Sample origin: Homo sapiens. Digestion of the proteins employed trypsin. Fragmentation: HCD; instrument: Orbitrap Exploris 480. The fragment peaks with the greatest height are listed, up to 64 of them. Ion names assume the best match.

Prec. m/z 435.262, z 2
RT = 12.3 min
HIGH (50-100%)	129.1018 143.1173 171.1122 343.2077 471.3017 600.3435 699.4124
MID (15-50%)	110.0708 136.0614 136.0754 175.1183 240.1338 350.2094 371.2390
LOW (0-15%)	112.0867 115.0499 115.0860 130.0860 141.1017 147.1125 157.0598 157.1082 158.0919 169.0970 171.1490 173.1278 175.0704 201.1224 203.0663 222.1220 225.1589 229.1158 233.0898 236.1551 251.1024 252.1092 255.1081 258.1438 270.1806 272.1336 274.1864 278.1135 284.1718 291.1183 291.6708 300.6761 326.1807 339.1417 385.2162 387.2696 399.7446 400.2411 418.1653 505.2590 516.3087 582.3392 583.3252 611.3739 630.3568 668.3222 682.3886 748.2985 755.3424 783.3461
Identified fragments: 175.1183 y1 +R, 343.2077 y3 +PA, 471.3017 y4 +K, 236.1551 y4++, 600.3435 y5 +E, 300.6761 y5++, 699.4124 y6 +V, 350.2094 y6++, 399.7446 y7++ +V, 171.1122 b2 +AV, 270.1806 b3 +V, 157.1082 y1-H2O, 158.0919 y1-NH3, 326.1807 y3-NH3, 582.3392 y5-H2O, 291.6708 y5-H2O++, 682.3886 y6-NH3, 143.1173 a2, 141.1017 int PA-CO, 169.0970 int PA, 201.1224 int VE-CO, 229.1158 int VE, 240.1338 int EK-H2O, 258.1438 int EK, 112.0867 R-NH3 immonium
Matches:
1. AVVEKPAR | 99%
Elemental formula: C38H68N12O11
Explained intensity: 64%
Bonds covered: 6 of 7
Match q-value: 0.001
Source protein: Pre-mRNA-splicing factor ATP-dependent RNA helicase DHX16 (DHX16, O60231)
Residues: 74-81
Organism: Homo sapiens
Observed mass: 868.509 Da
Order not fixed by the main ion series: P6-A7